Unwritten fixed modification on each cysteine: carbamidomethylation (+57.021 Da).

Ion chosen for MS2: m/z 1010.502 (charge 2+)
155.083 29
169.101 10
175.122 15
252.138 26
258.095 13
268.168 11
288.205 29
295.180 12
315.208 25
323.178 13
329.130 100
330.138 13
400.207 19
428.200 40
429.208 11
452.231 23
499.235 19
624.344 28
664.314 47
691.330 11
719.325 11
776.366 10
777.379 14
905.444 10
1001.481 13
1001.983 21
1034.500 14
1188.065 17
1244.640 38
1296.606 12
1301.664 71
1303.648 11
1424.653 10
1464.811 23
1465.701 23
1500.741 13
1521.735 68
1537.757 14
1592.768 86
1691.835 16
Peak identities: 175.122 y1 +R, 452.231 y3 +YN, 664.314 y5 +PD, 777.379 y6 +L, 905.444 y7 +Q, 1034.500 y8 +E, 1244.640 y10 +PI, 1301.664 y11 +G, 1521.735 y13 +GY, 1592.768 y14 +A, 1691.835 y15 +V, 258.095 b2 +CP, 329.130 b3 +A, 428.200 b4 +V, 499.235 b5 +A, 719.325 b7 +GY, 400.207 a4, 691.330 a7, 1001.481 p-H2O(2+), 1001.983 p-NH3(2+), 155.083 int(GP), 268.168 int(PAV)
First choice: CPAVAGYGPIEQLPDYNR (prob. 99%)
Modifications: only the fixed ones; Monoisotopic mass: 2018.9520 Da; Explained intensity: 70%; Backbone bonds with an ion: 12 of 17; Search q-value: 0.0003; Source protein: Cytochrome b-c1 complex subunit 1, mitochondrial (UQCRC1, P31930); Position in protein: 453-470; Organism: Homo sapiens; Measured neutral mass: 2018.989 Da; Order not shown by the fragments: C1-P2, G6-Y7, P9-I10, P14-D15, Y16-N17

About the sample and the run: Sample: Homo sapiens. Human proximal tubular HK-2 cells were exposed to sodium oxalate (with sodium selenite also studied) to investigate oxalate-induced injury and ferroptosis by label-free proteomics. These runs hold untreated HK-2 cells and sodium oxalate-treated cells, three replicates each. Recorded for this sample: strain: HK-2; material: cells; treatment: sodium oxalate. Digestion: trypsin. The mass spectrometer used was Q Exactive, with HCD as the fragmentation method.